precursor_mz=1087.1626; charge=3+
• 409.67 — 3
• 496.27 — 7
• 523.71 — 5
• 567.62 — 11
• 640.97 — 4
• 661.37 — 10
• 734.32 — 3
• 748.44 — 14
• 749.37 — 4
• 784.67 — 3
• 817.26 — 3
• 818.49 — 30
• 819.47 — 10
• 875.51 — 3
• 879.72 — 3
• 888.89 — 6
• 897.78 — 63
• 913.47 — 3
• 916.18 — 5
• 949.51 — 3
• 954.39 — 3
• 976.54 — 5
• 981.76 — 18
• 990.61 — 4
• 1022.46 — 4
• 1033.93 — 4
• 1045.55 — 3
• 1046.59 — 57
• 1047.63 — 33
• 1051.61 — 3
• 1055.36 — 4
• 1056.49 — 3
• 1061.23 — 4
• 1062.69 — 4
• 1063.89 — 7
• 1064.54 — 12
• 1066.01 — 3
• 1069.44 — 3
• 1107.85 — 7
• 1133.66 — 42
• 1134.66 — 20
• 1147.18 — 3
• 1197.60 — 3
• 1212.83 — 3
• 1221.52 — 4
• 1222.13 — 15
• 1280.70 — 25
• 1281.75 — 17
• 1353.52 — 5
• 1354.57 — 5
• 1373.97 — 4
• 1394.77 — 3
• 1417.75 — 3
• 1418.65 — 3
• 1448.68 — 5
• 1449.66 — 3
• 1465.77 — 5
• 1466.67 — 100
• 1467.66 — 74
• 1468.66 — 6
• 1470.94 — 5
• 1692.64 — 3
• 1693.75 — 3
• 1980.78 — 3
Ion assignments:
818.49: y5
949.51: y6
1046.59: y7
1133.66: y8
567.62: y8^2+
1280.70: y9
640.97: y9^2+
784.67: y12^2+
897.78: y14^2+
875.51: b5
1022.46: b6
1353.52: b9
1466.67: b10
1692.64: b12
990.61: b15^2+
1448.68: b10-H2O
981.76: b15-H2O^2+
1147.18: b18-H2O^2+
819.47: y5 iso1
1047.63: y7 iso1
1134.66: y8 iso1
1281.75: y9 iso1
1354.57: b9 iso1
1467.66: b10 iso1
1693.75: b12 iso1
Ranked matches:
#1 [TMT6plex]-WDNDDM[Oxidation]TDDIPESSLFSPMPSEEK[TMT6plex] (0.90)
Modifications: a TMT 6/10/11-plex tag on the N-terminus, oxidation on M6 and a TMT 6/10/11-plex tag on K24; Formula: C134[13C]8H213N29[15N]2O52S2; Error: +1.0 ppm; Matched intensity: 74%; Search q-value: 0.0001; Protein match: Anillin (ANLN, Q9NQW6); Residues: 156-179; Organism: Homo sapiens; Neutral mass: 3258.466 Da; Order taken from the database: W1-D5, T7-D9, P11-E12, S13-L15, P20-K24

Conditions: Sample: Homo sapiens. The sample: run type: fraction series; strain: Jurkat; material: cells; health: T-cell acute lymphoblastic leukemia cell line; time: 4 hours; tmt channels: vehicle (DMSO) x3, ALV1 1 µM, ALV2 1 µM; fraction: 10. Protein digestion was performed with trypsin. The spectra come from Orbitrap Fusion Lumos, and fragmentation was by CID. Fragments were measured at unit resolution, so match them within 0.5 m/z.